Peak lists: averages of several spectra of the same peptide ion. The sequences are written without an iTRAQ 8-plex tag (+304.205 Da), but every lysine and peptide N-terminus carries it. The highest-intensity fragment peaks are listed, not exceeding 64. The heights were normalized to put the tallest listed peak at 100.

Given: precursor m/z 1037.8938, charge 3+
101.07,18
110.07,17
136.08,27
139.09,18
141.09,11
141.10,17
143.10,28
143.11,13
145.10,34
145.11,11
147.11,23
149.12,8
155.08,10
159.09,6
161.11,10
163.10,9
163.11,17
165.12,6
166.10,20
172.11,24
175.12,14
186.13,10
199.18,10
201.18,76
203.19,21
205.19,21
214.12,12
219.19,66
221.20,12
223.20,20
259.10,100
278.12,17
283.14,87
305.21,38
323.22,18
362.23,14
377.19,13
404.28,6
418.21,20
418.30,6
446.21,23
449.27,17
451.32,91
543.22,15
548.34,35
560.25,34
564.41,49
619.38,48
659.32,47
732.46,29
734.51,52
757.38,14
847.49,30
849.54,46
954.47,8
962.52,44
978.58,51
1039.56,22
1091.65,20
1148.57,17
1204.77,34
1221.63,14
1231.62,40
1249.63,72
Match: GSVAIDDEGTPGQYNVLIEN(+0.98)GILK (firm)
Modifications: deamidation on N20; Chemical formula: C123[13C]14H223N33[15N]2O46; Theoretical neutral mass: 3110.6597 Da; Share of listed intensity explained: 59%; Protein match: Metalloprotease TldD (tldD, P0AGG8); Species: Escherichia coli; Residues the ladder does not order: E8-G9, P11-V16, G21-I22
Fragment ions: 451.32 (y1), 564.41 (y2), 734.51 (y4), 849.54 (y5), 978.58 (y6), 1091.65 (y7), 1204.77 (y8), 362.23 (b1), 449.27 (b2), 548.34 (b3), 619.38 (b4), 732.46 (b5), 847.49 (b6), 962.52 (b7), 1148.57 (b9), 1249.63 (b10), 1231.62 (b10-H2O), 1221.63 (a10), 155.08 (int PG), 186.13 (int NV-CO), 214.12 (int NV), 278.12 (int YN), 283.14 (int PGQ), 377.19 (int YNV), 446.21 (int PGQY), 560.25 (int PGQYN), 659.32 (int PGQYNV), 101.07 (Imm-Q), 136.08 (Imm-Y), 305.21 (intact tag)

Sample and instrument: Sample species: Escherichia coli. MS/MS fragmentation: HCD.